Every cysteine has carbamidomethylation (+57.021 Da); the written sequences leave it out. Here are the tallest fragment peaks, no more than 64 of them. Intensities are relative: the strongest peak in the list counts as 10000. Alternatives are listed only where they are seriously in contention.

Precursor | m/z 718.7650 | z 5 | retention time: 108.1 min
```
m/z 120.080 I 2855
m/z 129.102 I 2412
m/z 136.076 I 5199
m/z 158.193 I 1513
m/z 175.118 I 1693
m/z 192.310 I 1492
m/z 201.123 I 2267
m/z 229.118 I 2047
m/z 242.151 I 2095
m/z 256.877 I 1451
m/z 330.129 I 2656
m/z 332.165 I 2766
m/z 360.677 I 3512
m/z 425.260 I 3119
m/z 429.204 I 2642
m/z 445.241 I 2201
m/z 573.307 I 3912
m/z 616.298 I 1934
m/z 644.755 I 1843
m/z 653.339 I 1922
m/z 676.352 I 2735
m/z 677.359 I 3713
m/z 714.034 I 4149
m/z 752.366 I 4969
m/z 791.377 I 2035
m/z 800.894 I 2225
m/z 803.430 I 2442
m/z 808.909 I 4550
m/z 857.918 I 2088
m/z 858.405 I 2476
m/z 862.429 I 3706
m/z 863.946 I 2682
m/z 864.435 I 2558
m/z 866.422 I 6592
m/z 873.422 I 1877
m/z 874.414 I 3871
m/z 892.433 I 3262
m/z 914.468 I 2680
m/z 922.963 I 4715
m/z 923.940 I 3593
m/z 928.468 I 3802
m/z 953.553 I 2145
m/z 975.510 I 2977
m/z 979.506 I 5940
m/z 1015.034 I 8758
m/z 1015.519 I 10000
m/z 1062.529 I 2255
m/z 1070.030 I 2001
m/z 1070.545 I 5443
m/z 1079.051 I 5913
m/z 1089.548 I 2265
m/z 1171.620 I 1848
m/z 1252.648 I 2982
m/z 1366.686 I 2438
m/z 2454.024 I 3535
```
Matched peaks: 1015.034 y17²⁺, 866.422 y14²⁺, 979.506 y16²⁺, 1079.051 y18²⁺, 1070.545 y18-NH3²⁺, 136.076 imm Y, 752.366 y12²⁺, 922.963 y15²⁺, 808.909 y13²⁺, 573.307 b5, 874.414 b8-H2O, 862.429 y7, 892.433 b8, 425.260 y3, 975.510 y8, 332.165 b3, 676.352 y5, 330.129 internal EEA, 864.435 a8, 1366.686 y11, 201.123 internal TV, 1089.548 y9, 445.241 b4, 242.151 internal LQ, 857.918 y14-NH3²⁺, 229.118 internal VE, 791.377 b7, 1070.030 y18-H2O²⁺, 653.339 y16³⁺, 175.118 y1
Candidate sequences: {"M(ox)ALLQM(ox)ATVEEAIQALIDLHNYNLGENHHLR": "99%"}
PTMs: oxidation on M1 and oxidation on M6 | Monoisotopic mass: 3588.7817 Da | Matched intensity: 60% | Backbone bonds with an ion: 19 of 30 | Protein's organism: Rattus norvegicus

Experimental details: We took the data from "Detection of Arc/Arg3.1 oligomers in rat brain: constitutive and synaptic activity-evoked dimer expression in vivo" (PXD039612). Source organism: Rattus norvegicus. Digestion of the proteins employed trypsin. The spectra come from Orbitrap Exploris 480, and fragmentation was by HCD.